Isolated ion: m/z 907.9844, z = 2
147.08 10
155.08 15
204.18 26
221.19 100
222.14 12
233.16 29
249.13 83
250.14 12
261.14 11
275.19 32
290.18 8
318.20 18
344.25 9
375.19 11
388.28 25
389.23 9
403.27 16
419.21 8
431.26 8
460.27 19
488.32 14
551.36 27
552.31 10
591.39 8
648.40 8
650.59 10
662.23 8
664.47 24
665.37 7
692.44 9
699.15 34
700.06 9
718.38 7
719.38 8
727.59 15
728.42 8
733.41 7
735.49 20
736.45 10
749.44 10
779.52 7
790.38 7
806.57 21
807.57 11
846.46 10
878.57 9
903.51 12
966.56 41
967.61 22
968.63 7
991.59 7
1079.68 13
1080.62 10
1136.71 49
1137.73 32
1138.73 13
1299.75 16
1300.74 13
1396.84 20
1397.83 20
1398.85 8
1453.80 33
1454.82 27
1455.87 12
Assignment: TFIGPYGLC[+57.0215]AALYLAGK
Match confidence: 0.99
Modified residues: carbamidomethylation on C9 | Error: +5.8 ppm | Explained intensity: 71% | Bond coverage: 15 of 16 | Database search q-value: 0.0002 | Species: Trypanosoma brucei | Order taken from the database: T1-F2
Matched peaks:
- y1, 147.08
- y2, 204.18
- a2, 221.19
- b2, 249.13
- y3, 275.19
- b3-H2O, 344.25
- y4, 388.28
- y4 M+1, 389.23
- b4, 419.21
- a5, 488.32
- y5, 551.36
- y5 M+1, 552.31
- y12 2+, 650.59
- y6, 664.47
- y6 M+1, 665.37
- y13 2+, 699.15
- b7-NH3, 719.38
- y14 2+, 727.59
- y7, 735.49
- b7, 736.45
- y8, 806.57
- y8 M+1, 807.57
- y9, 966.56
- y9 M+1, 967.61
- b9-H2O, 991.59
- y10, 1079.68
- y11, 1136.71
- y11 M+1, 1137.73
- y12, 1299.75
- y12 M+1, 1300.74
- y13, 1396.84
- y13 M+1, 1397.83
- y14, 1453.80
- y14 M+1, 1454.82

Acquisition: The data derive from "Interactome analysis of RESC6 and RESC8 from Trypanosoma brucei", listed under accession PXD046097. The material is from Trypanosoma brucei. Sample details: strain: procyclic form 29-13; material: mitochondrial extract; extract: streptavidin pulldown of biotinylated proteins; genotype: RESC6-TurboID, RESC14 RNAi. The enzyme used for digestion was trypsin. Acquisition details: instrument Orbitrap Fusion Lumos, fragmentation HCD. Low-resolution MS/MS; allow 0.5 m/z on fragment masses.